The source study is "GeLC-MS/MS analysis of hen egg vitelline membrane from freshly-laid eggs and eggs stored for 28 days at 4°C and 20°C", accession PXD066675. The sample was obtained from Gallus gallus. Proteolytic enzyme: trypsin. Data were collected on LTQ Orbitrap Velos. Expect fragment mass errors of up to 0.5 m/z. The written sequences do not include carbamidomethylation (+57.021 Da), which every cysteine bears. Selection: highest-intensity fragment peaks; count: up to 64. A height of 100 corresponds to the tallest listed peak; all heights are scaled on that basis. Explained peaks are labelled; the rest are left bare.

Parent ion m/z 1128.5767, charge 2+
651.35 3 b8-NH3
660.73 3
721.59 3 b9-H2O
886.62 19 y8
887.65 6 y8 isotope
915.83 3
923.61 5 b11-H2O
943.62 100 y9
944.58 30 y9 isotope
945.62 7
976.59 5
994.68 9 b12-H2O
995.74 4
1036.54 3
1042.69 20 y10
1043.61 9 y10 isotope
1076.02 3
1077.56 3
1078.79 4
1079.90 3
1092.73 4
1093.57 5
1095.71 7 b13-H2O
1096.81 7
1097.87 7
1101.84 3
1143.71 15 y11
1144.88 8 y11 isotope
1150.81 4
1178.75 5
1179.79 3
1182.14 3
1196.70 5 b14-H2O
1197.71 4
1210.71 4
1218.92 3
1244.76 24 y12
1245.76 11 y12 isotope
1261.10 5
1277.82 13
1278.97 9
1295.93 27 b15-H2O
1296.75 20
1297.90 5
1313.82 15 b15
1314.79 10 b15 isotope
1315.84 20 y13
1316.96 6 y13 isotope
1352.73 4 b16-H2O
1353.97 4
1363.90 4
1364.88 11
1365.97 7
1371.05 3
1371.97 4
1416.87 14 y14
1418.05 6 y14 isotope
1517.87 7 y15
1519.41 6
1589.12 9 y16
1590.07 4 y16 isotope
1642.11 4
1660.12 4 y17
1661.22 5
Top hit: NGSPVAAAATTATTVGPEVVAESR
Estimated confidence: probable, 90%
Chemical formula: C94H158N28O36
Error: -0.2 ppm
Cleavages seen: 10 of 23
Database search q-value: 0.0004
Protein: Ig mu chain C region (P01875)
Precursor neutral mass: 2255.139 Da
Order taken from the database: N1-A7, P17-R24